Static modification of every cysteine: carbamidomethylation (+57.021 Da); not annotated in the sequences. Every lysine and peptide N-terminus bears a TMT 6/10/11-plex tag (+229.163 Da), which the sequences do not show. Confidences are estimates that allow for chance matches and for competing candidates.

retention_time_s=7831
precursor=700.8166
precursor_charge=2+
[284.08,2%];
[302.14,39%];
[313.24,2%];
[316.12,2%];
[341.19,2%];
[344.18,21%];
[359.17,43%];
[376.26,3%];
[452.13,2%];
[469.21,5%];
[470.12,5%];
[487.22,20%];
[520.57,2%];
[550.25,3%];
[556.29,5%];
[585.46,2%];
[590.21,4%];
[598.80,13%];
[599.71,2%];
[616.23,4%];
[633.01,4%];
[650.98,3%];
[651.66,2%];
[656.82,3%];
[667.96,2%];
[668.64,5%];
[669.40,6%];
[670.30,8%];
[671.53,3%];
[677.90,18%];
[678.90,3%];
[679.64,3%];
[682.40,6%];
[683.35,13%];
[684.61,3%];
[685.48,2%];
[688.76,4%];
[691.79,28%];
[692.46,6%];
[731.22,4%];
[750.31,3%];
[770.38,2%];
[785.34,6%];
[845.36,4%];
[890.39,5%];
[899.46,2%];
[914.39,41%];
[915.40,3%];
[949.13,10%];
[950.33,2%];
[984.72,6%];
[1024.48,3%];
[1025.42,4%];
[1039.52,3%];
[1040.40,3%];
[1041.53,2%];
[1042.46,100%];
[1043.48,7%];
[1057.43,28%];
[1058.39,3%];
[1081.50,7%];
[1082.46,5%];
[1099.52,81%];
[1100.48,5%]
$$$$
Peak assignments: 302.14 is y(2) +PW | 359.17 is y(3) +G | 487.22 is y(4) +Q | 616.23 is y(5) +E | 731.22 is y(6) +D | 845.36 is y(7) +N | 1057.43 is y(9) +PD | 344.18 is b(1) +N | 556.29 is b(3) +PD | 670.30 is b(4) +N | 785.34 is b(5) +D | 914.39 is b(6) +E | 1042.46 is b(7) +Q | 1099.52 is b(8) +G | 341.19 is y(3)-H2O | 469.21 is y(4)-H2O | 470.12 is y(4)-NH3 | 1040.40 is y(9)-NH3 | 1024.48 is b(7)-H2O | 1025.42 is b(7)-NH3 | 1081.50 is b(8)-H2O | 691.79 is prec-H2O 2+ | 915.40 is b(6) 13C | 1041.53 is y(9)-NH3 13C | 1043.48 is b(7) 13C | 1058.39 is y(9) 13C | 1100.48 is b(8) 13C
Putative peptide: NPDNDEQGPW
Confidence: 99%
Not ruled out: none
Mods: only the fixed ones
Chemical formula: C57[13C]4H86N15[15N]O22
Calculated monoisotopic mass: 1399.6207 Da
Precursor mass error: -1.5 ppm
Share of listed intensity explained: 75%
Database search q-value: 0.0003
Organism: Rattus norvegicus
Precursor neutral mass: 1399.619 Da
Specificity: one end was not made by the enzyme
Residues the ladder does not order: P2-D3, P9-W10

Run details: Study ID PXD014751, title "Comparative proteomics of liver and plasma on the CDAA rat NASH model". The sample comes from Rattus norvegicus. Sample details: strain: Han Wistar (RjHan:WI); time: 12 weeks on diet; diet: CDAA and CSAA animals mixed in one TMT plex. The protease here was trypsin. The mass spectrometer used was Orbitrap Fusion Lumos, with CID as the fragmentation method. Low-resolution MS/MS; allow 0.5 m/z on fragment masses.